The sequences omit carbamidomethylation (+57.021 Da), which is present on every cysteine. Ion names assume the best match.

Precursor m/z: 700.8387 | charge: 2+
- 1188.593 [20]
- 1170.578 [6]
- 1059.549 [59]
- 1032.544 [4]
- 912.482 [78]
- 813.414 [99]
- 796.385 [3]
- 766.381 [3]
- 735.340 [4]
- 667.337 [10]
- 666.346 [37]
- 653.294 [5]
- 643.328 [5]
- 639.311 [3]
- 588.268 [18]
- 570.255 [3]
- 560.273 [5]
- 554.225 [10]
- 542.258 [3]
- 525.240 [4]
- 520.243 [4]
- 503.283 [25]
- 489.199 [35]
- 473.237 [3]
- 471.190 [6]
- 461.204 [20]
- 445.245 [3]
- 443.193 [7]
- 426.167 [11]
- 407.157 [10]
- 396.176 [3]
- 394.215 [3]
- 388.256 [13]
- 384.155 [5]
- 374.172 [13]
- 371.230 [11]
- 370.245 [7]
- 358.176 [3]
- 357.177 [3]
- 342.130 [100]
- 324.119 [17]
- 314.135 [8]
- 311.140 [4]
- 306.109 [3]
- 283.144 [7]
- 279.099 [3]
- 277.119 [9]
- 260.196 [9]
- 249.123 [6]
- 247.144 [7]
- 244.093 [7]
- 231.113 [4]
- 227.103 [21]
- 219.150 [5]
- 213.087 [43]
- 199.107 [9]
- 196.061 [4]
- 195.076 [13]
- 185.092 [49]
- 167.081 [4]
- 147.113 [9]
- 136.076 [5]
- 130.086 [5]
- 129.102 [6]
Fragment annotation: {"147.113": "y1 +K", "260.196": "y2 +L", "388.256": "y3 +Q", "503.283": "y4 +D", "666.346": "y5 +Y", "813.414": "y6 +F", "912.482": "y7 +V", "1059.549": "y8 +F", "1188.593": "y9 +E", "643.328": "y10 2+ +P", "213.087": "b2 +DP", "342.130": "b3 +E", "489.199": "b4 +F", "588.268": "b5 +V", "735.340": "b6 +F", "129.102": "y1-H2O", "130.086": "y1-NH3", "370.245": "y3-H2O", "371.230": "y3-NH3", "796.385": "y6-NH3", "1170.578": "y9-H2O", "195.076": "b2-H2O", "324.119": "b3-H2O", "471.190": "b4-H2O", "570.255": "b5-H2O", "185.092": "a2", "314.135": "a3", "461.204": "a4", "560.273": "a5", "199.107": "int PE-CO", "219.150": "int FV-CO", "227.103": "int PE", "244.093": "int DQ", "247.144": "int FV", "249.123": "int EF-CO", "277.119": "int EF", "279.099": "int YD", "283.144": "int FY-CO", "311.140": "int FY", "357.177": "int DQL", "374.172": "int PEF", "394.215": "int FVF", "407.157": "int YDQ", "426.167": "int FYD", "473.237": "int PEFV", "520.243": "int YDQL", "554.225": "int FYDQ", "136.076": "immonium Y"}
Proposed peptides:
1. DPEFVFYDQLK (0.99)
Error: -2.2 ppm | Share of listed intensity explained: 93% | Bond coverage: 10 of 10 | Species: Homo sapiens

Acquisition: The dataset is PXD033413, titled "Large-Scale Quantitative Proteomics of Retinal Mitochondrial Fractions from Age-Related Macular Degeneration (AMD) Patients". Origin (species): Homo sapiens. Sample conditions: material: retinal pigment epithelium, organelle-enriched fraction; clinical group: no AMD (Minnesota Grading System stage 1). The digestion used trypsin. MS instrument: Orbitrap Fusion Lumos.